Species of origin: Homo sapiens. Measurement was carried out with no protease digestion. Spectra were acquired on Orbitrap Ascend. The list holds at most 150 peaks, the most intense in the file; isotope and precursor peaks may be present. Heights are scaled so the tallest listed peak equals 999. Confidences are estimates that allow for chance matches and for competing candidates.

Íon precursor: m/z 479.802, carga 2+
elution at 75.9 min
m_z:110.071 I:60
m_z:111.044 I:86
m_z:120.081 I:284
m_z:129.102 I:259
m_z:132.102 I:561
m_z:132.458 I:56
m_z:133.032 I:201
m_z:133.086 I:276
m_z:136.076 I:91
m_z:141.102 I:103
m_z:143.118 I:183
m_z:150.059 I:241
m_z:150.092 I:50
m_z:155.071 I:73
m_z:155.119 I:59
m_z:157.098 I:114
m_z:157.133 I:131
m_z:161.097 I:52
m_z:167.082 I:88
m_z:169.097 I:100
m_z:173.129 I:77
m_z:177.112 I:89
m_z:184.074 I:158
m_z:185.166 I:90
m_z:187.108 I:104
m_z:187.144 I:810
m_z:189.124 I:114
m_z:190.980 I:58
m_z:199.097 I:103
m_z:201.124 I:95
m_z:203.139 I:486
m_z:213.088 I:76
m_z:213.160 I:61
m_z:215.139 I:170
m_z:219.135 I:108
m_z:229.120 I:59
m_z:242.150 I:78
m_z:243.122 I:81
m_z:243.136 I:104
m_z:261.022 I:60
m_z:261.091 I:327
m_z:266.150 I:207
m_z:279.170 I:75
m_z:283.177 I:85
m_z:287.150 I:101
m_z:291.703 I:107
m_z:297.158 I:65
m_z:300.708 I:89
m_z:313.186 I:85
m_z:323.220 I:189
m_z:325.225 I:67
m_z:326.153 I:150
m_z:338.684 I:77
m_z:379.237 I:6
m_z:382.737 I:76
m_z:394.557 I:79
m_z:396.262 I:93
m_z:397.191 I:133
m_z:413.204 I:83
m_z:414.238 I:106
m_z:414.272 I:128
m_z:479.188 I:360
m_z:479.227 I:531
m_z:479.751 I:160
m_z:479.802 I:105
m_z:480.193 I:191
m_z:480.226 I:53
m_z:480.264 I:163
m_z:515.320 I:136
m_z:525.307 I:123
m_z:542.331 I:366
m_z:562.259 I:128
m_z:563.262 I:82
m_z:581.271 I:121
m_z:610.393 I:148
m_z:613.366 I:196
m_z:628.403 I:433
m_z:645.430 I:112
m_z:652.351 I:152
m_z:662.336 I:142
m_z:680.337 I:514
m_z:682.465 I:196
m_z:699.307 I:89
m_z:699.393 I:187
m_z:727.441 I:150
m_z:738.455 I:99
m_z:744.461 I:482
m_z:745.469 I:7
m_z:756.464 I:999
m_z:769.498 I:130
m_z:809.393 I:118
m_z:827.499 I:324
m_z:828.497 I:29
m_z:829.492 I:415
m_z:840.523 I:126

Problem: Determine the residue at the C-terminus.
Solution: L/I (leucine or isoleucine).

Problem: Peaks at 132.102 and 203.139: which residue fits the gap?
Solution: The residue matching the gap of 71.037 is alanine (A), residue mass 71.037.

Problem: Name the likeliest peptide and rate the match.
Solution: TLKATLQAL
Confidence: confident

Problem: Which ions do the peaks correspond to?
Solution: 756.464 -> b7, 187.144 -> a2, 132.102 -> y1, 203.139 -> y2, 744.461 -> y7, 628.403 -> b6, 827.499 -> b8, 215.139 -> b2, 727.441 -> y7-NH3, 610.393 -> b6-H2O, 515.320 -> b5, 414.272 -> b4, 840.523 -> y8-NH3, 414.238 -> internal ATLQ, 479.802 -> prec++, 738.455 -> b7-H2O, 396.262 -> b4-H2O, 313.186 -> y3-H2O, 325.225 -> b3-H2O, 828.497 -> b8 iso1, 745.469 -> y7 iso1
Likely co-fragmented peptide: APPMPSVEM, charge 2, m/z 479.72; its peaks: 150.059 -> y1, 169.097 -> b2, 266.150 -> b3, 397.191 -> b4, 562.259 -> y5, 809.393 -> b8